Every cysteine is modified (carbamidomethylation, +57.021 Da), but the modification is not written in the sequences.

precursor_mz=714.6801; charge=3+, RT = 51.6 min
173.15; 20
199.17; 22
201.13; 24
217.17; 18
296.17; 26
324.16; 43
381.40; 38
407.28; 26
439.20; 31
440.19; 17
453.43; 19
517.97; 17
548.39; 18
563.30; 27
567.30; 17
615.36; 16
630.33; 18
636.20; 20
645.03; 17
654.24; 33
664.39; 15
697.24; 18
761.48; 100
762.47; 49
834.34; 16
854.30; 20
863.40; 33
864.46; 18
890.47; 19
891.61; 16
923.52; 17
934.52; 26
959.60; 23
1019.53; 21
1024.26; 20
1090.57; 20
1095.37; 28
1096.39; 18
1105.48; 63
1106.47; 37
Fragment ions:
y7 761.48
b11-H2O 1105.48
y7 M+1 762.47
y7²⁺ 381.40
b11-H2O M+1 1106.47
y5 563.30
y3 407.28
b2 201.13
y9 1019.53
y10 1090.57
a2 173.15
b8 854.30
y8 890.47
y12²⁺ 645.03
y6 664.39
Assignment: EAPPEDQSPTAEEPTGVFLK
Chance of being right: 0.90
Alternative assignments: -
Formula: C94H144N22O35
Calculated monoisotopic mass: 2141.0164 Da
Mass error: +0.9 ppm
Protein's organism: Homo sapiens
Stretches of unproven order: E1-A2, P3-S8, P9-T10, G16-V17, F18-K20

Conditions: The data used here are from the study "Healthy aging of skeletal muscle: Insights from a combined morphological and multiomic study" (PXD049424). The sample was sourced from Homo sapiens. Sample details: material: skeletal muscle biopsy; clinical group: healthy (no neuromuscular disorder); extract: whole tissue protein lysate, tryptic digest. Digestion was done with trypsin. For these measurements the instrument was Orbitrap Fusion Lumos and fragmentation was done by HCD. Fragment masses are of low resolution, good to about 0.5 m/z.